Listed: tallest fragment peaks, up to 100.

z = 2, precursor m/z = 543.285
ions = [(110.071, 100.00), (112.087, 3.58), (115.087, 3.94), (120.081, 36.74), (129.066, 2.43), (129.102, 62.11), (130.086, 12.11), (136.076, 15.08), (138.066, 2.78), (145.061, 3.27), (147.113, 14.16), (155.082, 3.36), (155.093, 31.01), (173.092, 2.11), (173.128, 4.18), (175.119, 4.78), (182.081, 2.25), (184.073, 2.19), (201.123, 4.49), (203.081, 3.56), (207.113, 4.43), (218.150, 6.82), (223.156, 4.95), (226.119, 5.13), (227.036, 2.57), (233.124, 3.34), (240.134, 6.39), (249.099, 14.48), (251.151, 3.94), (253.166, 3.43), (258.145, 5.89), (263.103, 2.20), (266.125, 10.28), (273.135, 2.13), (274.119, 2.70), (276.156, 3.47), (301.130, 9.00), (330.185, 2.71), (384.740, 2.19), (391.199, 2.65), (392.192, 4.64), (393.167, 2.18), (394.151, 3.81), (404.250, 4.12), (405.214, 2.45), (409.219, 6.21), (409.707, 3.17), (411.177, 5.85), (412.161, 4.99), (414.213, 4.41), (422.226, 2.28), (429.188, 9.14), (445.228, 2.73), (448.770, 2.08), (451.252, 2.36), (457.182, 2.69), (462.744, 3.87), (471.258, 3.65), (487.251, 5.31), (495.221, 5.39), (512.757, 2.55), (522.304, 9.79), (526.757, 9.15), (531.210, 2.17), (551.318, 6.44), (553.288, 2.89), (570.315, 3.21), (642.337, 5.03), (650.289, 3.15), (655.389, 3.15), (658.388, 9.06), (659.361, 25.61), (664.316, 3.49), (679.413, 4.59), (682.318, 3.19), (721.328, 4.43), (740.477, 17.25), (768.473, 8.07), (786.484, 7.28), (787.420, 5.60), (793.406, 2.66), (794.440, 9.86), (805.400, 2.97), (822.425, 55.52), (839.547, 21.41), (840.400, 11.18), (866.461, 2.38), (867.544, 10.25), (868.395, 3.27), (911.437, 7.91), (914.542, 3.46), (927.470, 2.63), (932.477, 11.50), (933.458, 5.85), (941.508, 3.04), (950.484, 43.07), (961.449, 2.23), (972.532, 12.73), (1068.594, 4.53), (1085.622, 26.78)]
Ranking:
1) GSFDKFKEK	90%
PTMs: none
Elemental formula: C50H76N12O15
Backbone bonds with an ion: 7 of 8
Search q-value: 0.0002
Source protein: Superoxide dismutase [Mn], mitochondrial (SOD2, P04179)
Location: 126-134
Protein's organism: Homo sapiens
Neutral mass: 1084.555 Da
Residues whose order the peaks leave open: G1-S2
Marked peaks:
immonium F 120.08
y1-H2O 129.10
y1-NH3 130.09
b2 145.06
y1 147.11
y2-H2O 258.15
b3-H2O 274.12
y2 276.16
y3 404.25
y7-NH3 2+ 462.74
y7 2+ 471.26
y4 551.32
y5 679.41
b6 682.32
y6 794.44
y7 941.51
Probably co-isolated: HQYHIRAY [z=2] - y1 182.08, b2 266.13, y3 409.22, b3 429.19, y4 522.30, y5 659.36, y6 822.43, y7 950.48

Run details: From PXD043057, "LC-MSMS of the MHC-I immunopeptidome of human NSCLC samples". Organism: Homo sapiens. Recorded for this sample: material: lung tumor tissue; clinical group: non-small cell lung carcinoma; extract: MHC class I immunoprecipitation (W6/32), eluted peptides. Digestion protocol: none (no protease). Source instrument: orbitrap.